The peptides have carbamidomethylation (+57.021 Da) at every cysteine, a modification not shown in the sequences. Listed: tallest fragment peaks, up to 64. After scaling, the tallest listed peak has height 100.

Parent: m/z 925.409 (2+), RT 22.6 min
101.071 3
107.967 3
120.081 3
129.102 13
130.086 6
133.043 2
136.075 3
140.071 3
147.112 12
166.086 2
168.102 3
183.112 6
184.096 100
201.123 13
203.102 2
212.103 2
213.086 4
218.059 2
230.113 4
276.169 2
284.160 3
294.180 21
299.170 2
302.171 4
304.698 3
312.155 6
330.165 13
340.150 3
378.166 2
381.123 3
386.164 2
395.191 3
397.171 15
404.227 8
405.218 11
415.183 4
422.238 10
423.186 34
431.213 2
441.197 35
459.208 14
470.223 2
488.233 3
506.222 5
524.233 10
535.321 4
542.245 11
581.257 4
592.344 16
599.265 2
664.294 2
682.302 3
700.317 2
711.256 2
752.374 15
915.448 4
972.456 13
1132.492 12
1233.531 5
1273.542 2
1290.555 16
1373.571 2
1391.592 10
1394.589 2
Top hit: ETK(+100.02)TGTCGYCGLQFK
Posterior probability: 99%
Mods: succinylation on K3
Share of listed intensity explained: 53%
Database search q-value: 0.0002
Source protein: NADH dehydrogenase [ubiquinone] iron-sulfur protein 6, mitochondrial (Ndufs6, P52503)
Protein positions: 98-112
Species: Mus musculus
Neutral mass: 1848.803 Da
Order not fixed by the main ion series: E1-K3, G8-Y9
What each peak is:
* 101.071 = immonium Q
* 120.081 = immonium F
* 129.102 = y1-H2O
* 130.086 = y1-NH3
* 133.043 = immonium C(cam)
* 136.075 = immonium Y
* 147.112 = y1
* 203.102 = a2
* 213.086 = b2-H2O
* 218.059 = int(CG)
* 276.169 = y2-H2O
* 294.180 = y2
* 299.170 = int(GLQ)
* 302.171 = int(TK(+100.02)-CO)
* 312.155 = int(TK(+100.02)-H2O)
* 330.165 = int(TK(+100.02))
* 381.123 = int(CGY)
* 404.227 = y3-H2O
* 422.238 = y3
* 431.213 = a3
* 441.197 = b3-H2O
* 459.208 = b3
* 488.233 = int(TK(+100.02)TG)
* 535.321 = y4
* 542.245 = b4-H2O
* 592.344 = y5
* 599.265 = b5-H2O
* 700.317 = b6-H2O
* 752.374 = y6
* 972.456 = y8
* 1132.492 = y9
* 1233.531 = y10
* 1290.555 = y11
* 1391.592 = y12

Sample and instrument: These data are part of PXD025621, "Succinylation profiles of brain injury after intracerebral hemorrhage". This one is from Mus musculus. Brain tissue lysed in urea buffer with nicotinamide and trichostatin A, trypsin-digested, succinyllysine peptides enriched with antibody beads, C18 ZipTip desalting; EASY-nLC 1200 reverse-phase gradient, Q Exactive HF(-X) data-dependent HCD, label-free quantification. Sample details: strain: C57BL/6; material: brain tissue; treatment: sham (saline injection); time: 3 days after surgery; extract: succinyllysine-enriched peptides. For digestion, trypsin was used. The mass spectrometer used was Q Exactive HF, with HCD as the fragmentation method.